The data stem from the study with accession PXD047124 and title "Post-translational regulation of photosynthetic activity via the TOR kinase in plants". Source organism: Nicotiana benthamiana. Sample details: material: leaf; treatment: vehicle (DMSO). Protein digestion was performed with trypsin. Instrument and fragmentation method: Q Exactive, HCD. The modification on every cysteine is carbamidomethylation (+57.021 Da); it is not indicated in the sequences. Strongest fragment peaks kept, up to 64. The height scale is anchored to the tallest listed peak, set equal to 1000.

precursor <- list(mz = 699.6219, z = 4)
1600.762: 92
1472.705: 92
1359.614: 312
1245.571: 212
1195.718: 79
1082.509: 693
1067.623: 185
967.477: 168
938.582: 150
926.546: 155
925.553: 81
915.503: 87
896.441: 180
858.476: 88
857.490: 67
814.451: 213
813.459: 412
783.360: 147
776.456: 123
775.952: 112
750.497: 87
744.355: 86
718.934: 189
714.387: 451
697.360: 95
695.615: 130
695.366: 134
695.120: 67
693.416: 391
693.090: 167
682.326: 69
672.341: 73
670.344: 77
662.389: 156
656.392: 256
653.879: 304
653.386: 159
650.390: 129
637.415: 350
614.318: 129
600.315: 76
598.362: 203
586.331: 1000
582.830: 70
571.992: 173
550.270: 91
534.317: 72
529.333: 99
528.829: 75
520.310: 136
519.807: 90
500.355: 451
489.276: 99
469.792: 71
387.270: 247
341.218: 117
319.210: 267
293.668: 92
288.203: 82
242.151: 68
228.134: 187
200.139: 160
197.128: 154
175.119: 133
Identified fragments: 175.119 is y1 +R, 288.203 is y2 +L, 387.270 is y3 +V, 500.355 is y4 +L, 637.415 is y5 +H, 319.210 is y5^2, 750.497 is y6 +L, 938.582 is y8 +ST, 469.792 is y8^2, 1067.623 is y9 +E, 534.317 is y9^2, 1195.718 is y10 +K, 598.362 is y10^2, 662.389 is y11^2 +Q, 718.934 is y12^2 +I, 775.952 is y13^2 +N, 857.490 is y14^2 +Y, 571.992 is y14^3, 783.360 is b7, 896.441 is b8 +L, 967.477 is b9 +A, 1082.509 is b10 +D, 1245.571 is b11 +Y, 1359.614 is b12 +N, 1472.705 is b13 +I, 1600.762 is b14 +Q, 653.386 is y11-H2O^2, 653.879 is y11-NH3^2, 197.128 is a2, 695.120 is prec-H2O^4, 695.366 is prec-NH3^4, 200.139 is internal NI-CO, 228.134 is internal NI, 242.151 is internal IQ, 695.615 is prec-NH3^4 iso1, 776.456 is y13^2 iso1
Candidate peptides:
#1 (-17.03)-QLEDGRTLADYNIQKESTLHLVLR (prob. 50%)
#2 (-17.03)-QLEDGRTIADYNIQKESTLHLVLR (prob. 50%)
The sequence fits with Ile and with Leu.
Observed mass: 2794.458 Da